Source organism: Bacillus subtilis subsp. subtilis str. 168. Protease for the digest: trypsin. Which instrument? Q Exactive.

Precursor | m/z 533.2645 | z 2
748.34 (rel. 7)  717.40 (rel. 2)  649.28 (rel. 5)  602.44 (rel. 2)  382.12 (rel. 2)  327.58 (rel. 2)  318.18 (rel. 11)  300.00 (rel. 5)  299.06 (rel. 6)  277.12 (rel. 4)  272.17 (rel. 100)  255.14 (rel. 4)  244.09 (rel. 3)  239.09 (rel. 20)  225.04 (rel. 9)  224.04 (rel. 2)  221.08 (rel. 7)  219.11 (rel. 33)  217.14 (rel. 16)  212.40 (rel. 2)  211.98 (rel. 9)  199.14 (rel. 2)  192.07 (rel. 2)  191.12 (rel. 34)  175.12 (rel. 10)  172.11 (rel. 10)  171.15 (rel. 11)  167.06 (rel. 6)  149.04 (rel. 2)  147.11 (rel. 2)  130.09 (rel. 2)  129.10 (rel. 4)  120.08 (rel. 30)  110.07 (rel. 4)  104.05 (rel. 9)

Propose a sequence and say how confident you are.
AFVVMMDPR (very strong)

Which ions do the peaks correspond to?
175.12 y_1 | 272.17 y_2 | 649.28 y_5 | 748.34 y_6 | 219.11 b_2 | 318.18 b_3 | 255.14 y_2-NH3 | 191.12 a_2 | 171.15 VV-CO internal | 199.14 VV internal | 104.05 M immonium | 120.08 F immonium

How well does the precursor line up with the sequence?
The deviation from the calculated m/z of 533.2646 is -0.2 ppm.

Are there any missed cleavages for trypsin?
Count: 0.